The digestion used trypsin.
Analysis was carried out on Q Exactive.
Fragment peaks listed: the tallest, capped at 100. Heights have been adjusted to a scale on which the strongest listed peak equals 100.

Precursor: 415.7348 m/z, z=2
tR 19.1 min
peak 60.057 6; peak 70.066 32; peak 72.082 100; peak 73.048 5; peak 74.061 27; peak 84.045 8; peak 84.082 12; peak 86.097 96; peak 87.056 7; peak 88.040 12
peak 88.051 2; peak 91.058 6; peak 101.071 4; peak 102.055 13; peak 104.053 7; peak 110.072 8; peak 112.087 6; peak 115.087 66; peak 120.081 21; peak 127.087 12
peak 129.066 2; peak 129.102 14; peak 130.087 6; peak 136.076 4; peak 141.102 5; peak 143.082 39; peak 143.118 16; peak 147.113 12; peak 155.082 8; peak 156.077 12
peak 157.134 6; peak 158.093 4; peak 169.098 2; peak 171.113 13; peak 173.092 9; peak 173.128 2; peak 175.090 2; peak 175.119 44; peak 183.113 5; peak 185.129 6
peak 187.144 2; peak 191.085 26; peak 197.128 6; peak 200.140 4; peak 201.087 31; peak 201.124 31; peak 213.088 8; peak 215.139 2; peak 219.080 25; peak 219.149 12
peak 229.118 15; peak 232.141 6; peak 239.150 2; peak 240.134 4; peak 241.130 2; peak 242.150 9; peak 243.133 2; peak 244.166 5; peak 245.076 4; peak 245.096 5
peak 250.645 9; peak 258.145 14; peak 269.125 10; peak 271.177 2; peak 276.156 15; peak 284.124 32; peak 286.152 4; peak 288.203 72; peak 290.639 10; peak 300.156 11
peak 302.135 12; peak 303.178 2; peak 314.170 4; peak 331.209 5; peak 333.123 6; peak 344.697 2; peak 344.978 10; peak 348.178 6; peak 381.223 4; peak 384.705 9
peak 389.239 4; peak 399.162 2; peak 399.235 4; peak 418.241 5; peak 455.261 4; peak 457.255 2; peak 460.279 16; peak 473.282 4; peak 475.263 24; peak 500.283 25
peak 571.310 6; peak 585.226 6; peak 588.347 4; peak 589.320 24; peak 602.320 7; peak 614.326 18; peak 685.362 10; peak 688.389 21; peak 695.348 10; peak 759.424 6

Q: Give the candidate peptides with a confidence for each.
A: AAVEAIEK [99%]

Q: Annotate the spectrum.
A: 72.082: imm V | 84.045: imm E-18 | 84.082: imm K-17 | 86.097: imm L/I | 102.055: imm E | 115.087: a2 | 129.102: y1-18 | 130.087: y1-17 | 143.082: b2 | 147.113: y1 | 242.150: b3 | 258.145: y2-18 | 276.156: y2 | 300.156: internal AVE | 314.170: internal EAI | 344.697: y6^2+ | 389.239: y3 | 460.279: y4 | 571.310: y5-18 | 589.320: y5 | 688.389: y6 | 759.424: y7
Likely also present: M(+15.99)ANPDLR, 2+, precursor 416.70. Ions: 175.119: y1 | 219.080: b2 | 288.203: y2 | 333.123: b3 | 500.283: y4 | 614.326: y5 | 685.362: y6